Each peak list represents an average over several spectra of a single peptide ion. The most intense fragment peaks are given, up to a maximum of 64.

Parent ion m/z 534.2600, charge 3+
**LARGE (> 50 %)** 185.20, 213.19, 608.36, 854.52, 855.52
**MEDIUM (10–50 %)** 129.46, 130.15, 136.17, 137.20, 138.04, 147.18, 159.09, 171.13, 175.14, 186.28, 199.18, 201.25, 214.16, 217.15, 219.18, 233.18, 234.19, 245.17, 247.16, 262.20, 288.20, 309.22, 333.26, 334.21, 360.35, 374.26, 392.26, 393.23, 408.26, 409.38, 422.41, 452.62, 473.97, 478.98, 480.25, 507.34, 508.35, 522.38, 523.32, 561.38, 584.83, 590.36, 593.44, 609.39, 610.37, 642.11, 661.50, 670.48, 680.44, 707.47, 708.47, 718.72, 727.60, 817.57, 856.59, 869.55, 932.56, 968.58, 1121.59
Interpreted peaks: y(1) = 147.18 | y(2) = 333.26 | y(3) = 480.25 | y(4) = 593.44 | y(5) = 680.44 | y(6) = 817.57 | y(7) = 932.56 | y(9)²⁺ = 584.83 | y(11)²⁺ = 642.11 | y(12)²⁺ = 670.48 | y(13)²⁺ = 727.60 | b(2) = 262.20 | b(11) = 1121.59 | b(11)²⁺ = 561.38 | y(1)-NH3 = 130.15 | y(12)-H2O²⁺ = 661.50 | b(2)-NH3 = 245.17 | a(2) = 234.19 | W immonium = 159.09
Possible sequences: {"FNGGGHVN[Deamidated]HSIFWK": "confident"}
Modified residues: deamidation on N8
Matched intensity: 28%
Bonds covered: 11 of 13

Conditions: The sample material stems from Zea mays. Fragmentation method: HCD. The fragment scans are low resolution (about ±0.5 m/z).